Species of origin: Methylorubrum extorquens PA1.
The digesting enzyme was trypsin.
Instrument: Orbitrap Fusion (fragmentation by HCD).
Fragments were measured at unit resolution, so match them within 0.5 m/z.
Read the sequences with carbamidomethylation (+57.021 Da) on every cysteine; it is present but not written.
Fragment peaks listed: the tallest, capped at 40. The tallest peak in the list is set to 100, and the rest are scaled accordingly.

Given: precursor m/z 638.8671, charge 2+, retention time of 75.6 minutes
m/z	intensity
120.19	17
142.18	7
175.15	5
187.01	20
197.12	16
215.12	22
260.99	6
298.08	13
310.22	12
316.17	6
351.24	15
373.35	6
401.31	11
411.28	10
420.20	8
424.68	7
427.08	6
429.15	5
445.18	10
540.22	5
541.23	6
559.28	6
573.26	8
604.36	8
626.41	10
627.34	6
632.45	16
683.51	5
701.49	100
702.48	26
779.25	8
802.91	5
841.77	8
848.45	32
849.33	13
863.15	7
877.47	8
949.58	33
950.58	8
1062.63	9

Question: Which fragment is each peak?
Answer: {"y_1 +R": 175.15, "y_4 +ASS": 420.20, "y_6 +AL": 604.36, "y_7 +P": 701.49, "y_7^2+": 351.24, "y_8 +F": 848.45, "y_8^2+": 424.68, "y_9 +T": 949.58, "y_10 +L": 1062.63, "b_2 +IT": 215.12, "b_4 +LT": 429.15, "y_7-H2O": 683.51, "b_2-H2O": 197.12, "b_3-H2O": 310.22, "b_4-H2O": 411.28, "b_5-NH3": 559.28, "a_2": 187.01, "a_4": 401.31, "imm F": 120.19, "y_7 iso1": 702.48, "y_8 iso1": 849.33, "y_9 iso1": 950.58}

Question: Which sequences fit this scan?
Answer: ITLTFPALASSR 99%

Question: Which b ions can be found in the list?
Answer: b2 and b4.